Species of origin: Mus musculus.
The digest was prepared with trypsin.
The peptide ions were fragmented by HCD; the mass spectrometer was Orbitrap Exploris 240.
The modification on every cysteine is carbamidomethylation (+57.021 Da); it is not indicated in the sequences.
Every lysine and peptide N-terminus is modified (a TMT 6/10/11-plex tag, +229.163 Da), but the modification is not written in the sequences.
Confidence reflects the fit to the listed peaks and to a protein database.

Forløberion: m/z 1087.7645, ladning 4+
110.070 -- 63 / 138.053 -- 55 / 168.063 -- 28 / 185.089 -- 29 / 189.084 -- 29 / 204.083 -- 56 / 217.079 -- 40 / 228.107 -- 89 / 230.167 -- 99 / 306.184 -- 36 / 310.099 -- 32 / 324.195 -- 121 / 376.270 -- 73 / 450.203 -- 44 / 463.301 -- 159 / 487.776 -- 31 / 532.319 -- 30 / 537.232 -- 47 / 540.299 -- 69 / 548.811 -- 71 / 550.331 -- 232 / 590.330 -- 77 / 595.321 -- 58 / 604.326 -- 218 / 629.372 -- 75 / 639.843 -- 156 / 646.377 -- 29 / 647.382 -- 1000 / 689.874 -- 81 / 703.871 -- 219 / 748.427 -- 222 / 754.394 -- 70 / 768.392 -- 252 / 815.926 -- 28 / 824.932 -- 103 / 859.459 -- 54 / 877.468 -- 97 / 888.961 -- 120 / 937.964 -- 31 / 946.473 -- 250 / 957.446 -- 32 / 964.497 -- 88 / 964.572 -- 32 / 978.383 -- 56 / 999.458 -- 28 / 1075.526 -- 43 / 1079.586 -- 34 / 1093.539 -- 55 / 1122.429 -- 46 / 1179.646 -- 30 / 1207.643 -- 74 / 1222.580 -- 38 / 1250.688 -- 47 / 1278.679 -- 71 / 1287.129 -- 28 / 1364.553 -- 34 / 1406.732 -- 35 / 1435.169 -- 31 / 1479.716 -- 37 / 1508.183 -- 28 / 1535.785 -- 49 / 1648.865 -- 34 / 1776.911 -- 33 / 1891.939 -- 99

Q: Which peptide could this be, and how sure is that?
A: RVTFSATSQAQELQDPSQHSYYDSGLEESETPSSK (confidence 0.99)

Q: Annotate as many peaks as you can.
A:
mz,ion
376.27,y1
463.30,y2
550.33,y3
647.38,y4
324.20,y4^2
748.43,y5
877.47,y6
964.50,y7
1093.54,y8
1222.58,y9
1479.72,y12
1079.59,b8
540.30,b8^2
1207.64,b9
604.33,b9^2
1278.68,b10
639.84,b10^2
1406.73,b11
703.87,b11^2
1535.79,b12
768.39,b12^2
1648.87,b13
824.93,b13^2
1776.91,b14
888.96,b14^2
1891.94,b15
946.47,b15^2
1435.17,b23^2
532.32,y3-18
629.37,y4-18
859.46,y6-18
1075.53,y8-18
487.78,b7-18^2
595.32,b9-18^2
815.93,b13-18^2
937.96,b15-17^2
1179.65,a9
1250.69,a10
185.09,internal PS
189.08,internal TS
217.08,internal ES
450.20,internal PSQH
537.23,internal PSQHS
110.07,immonium H
230.17,cleaved tag

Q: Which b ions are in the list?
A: b8, b9, b10, b11, b12, b13, b14, b15 and b23.

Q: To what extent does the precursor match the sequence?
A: The theoretical value, m/z 1087.7778, yields a relative error of -12.2 ppm.

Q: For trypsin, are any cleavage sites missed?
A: Cleavage did not occur after R1; the total is 1.

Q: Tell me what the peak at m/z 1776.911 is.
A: The peak at m/z 1776.911 comes from b14, that is, the first 14 residues (RVTFSATSQAQELQ), charge 1+.